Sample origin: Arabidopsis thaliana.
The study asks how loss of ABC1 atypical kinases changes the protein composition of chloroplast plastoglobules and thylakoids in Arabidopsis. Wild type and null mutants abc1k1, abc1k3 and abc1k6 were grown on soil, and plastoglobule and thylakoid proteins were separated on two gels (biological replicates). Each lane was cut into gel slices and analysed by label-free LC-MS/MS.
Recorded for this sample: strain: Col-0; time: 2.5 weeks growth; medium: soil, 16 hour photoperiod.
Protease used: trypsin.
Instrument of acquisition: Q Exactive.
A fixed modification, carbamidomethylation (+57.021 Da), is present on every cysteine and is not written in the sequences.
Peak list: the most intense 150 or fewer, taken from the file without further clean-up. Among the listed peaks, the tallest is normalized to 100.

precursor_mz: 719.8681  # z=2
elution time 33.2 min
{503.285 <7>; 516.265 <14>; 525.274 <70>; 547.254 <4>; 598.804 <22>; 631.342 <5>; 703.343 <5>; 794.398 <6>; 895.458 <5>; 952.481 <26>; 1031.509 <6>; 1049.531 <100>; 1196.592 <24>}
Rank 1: IEFPGTYQGVAEK 99%
Modifications: none
Error: +5.3 ppm
Matched intensity: 98%
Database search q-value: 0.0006
Neutral mass: 1437.722 Da
Residues whose order the peaks leave open: I1-E2, G9-K13
Fragment ions:
1049.531  y10
525.274  y10²⁺
952.481  y9
1196.592  y11
598.804  y11²⁺
516.265  y10-H2O²⁺
503.285  y5
794.398  y7
1031.509  y10-H2O
895.458  y8
631.342  y6
547.254  internal PGTYQ